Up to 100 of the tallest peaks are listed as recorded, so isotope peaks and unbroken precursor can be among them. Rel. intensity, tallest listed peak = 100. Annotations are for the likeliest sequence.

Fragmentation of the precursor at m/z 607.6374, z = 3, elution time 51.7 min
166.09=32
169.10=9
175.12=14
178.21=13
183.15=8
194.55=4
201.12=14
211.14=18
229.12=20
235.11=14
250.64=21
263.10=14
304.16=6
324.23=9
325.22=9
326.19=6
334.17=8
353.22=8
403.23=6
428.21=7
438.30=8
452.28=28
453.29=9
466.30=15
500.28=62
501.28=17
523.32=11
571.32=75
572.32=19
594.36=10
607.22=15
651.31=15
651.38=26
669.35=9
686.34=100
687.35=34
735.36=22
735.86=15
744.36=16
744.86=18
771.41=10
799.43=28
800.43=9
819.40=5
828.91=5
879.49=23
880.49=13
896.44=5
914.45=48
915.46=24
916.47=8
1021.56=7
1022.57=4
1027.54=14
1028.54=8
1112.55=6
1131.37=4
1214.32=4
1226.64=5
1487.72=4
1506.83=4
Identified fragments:
166.09  y1 +F
334.17  y3 +PA
263.10  b2 +DF
651.31  b11²⁺
1487.72  b13 +VS
744.36  b13²⁺
771.41  b6-H2O
1112.55  b9-NH3
735.36  b13-H2O²⁺
819.40  b15-H2O²⁺
235.11  a2
735.86  b13-H2O²⁺ 13C
744.86  b13²⁺ 13C
Assignment: DFIKERWPGGDVSPAF 90%
PTMs: none
Formula: C85H121N21O24
Calculated mass: 1819.8893 Da
Error: +0.6 ppm
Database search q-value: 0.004
Protein match: Lipoprotein (MSMEG_3058, A0QWT6)
Location: 264-279
Protein's organism: Mycolicibacterium smegmatis
Probably mixed in: AAPLLQAQIDIDAPVER (3+), giving y1 175.12, y2 304.16, b4 353.22, y3 403.23, b5 466.30, y4 500.28, y5 571.32, b6 594.36, y6 686.34, y7 799.43, y8 914.45, b10 1021.56, y9 1027.54, y11 1226.64

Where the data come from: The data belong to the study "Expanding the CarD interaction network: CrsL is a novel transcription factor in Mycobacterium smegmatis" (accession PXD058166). Taxon: Mycolicibacterium smegmatis. Recorded for this sample: material: cells; genotype: wild type (untagged); time: stationary phase (24 h); medium: Middlebrook 7H9 with 0.2% glycerol and 0.05% Tween 80; extract: anti-FLAG immunoprecipitation eluate. Digestion protease: trypsin. Spectra were recorded on Orbitrap Fusion Lumos using HCD fragmentation.